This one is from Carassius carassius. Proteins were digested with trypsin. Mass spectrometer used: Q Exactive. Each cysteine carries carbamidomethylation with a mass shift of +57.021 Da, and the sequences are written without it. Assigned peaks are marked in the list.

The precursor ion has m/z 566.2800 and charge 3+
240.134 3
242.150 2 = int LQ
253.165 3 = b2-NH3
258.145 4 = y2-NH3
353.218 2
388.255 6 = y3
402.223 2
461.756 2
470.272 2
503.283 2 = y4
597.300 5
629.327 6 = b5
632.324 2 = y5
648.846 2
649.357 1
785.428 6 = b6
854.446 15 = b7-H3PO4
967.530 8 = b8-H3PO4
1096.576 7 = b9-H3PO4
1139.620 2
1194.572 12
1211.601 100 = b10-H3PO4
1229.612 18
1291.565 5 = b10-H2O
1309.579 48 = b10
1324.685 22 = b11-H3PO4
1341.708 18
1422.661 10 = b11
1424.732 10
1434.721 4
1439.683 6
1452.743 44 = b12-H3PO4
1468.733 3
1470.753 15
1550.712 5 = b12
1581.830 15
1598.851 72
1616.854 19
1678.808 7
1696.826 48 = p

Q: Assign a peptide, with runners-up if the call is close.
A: LRETERS[Phospho]IEDLQK (99%)

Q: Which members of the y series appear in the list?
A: y3, y4 and y5.

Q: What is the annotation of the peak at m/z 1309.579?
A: m/z 1309.579 is identified as b10, representing the first 10 residues (LRETERSIED), charge 1+.